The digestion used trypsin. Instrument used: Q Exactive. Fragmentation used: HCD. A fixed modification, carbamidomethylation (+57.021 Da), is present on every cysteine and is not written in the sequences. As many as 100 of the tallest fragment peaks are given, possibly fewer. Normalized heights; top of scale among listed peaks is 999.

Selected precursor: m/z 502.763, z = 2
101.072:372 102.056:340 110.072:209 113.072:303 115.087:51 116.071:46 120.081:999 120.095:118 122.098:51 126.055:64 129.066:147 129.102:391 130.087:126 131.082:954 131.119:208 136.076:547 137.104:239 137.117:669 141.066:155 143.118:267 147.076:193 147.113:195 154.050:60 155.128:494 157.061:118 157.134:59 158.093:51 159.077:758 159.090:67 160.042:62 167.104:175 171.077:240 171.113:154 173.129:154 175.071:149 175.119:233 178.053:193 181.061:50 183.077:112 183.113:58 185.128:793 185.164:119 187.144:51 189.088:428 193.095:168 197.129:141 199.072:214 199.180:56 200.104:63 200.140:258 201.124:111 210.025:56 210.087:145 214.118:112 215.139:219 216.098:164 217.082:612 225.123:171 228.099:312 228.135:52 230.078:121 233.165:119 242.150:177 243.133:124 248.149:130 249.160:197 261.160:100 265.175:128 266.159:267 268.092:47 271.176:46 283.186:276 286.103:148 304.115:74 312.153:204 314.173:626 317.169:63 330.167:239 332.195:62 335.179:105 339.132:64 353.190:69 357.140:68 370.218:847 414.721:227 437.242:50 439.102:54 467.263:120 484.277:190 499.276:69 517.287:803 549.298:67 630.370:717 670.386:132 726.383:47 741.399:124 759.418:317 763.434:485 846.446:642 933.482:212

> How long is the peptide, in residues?
9 residues.

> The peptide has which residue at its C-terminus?
Lysine (K)

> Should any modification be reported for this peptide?
Yes (a heavy SILAC label on K9).

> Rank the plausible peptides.
ASSELFSQK(+8) - 99%

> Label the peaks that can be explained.
m/z 155.128: y1
m/z 283.186: y2
m/z 370.218: y3
m/z 517.287: y4
m/z 630.370: y5
m/z 759.418: y6
m/z 846.446: y7
m/z 933.482: y8
m/z 159.077: b2
m/z 137.117: y1-H2O
m/z 265.175: y2-H2O
m/z 266.159: y2-NH3
m/z 353.190: y3-NH3
m/z 499.276: y4-H2O
m/z 741.399: y6-H2O
m/z 414.721: y7-H2O 2+
m/z 141.066: b2-H2O
m/z 228.099: b3-H2O
m/z 357.140: b4-H2O
m/z 131.082: a2
m/z 286.103: internal SSE-H2O
m/z 304.115: internal SSE
m/z 312.153: internal SEL-H2O
m/z 330.167: internal SEL
m/z 101.072: imm. Q
m/z 102.056: imm. E
m/z 120.081: imm. F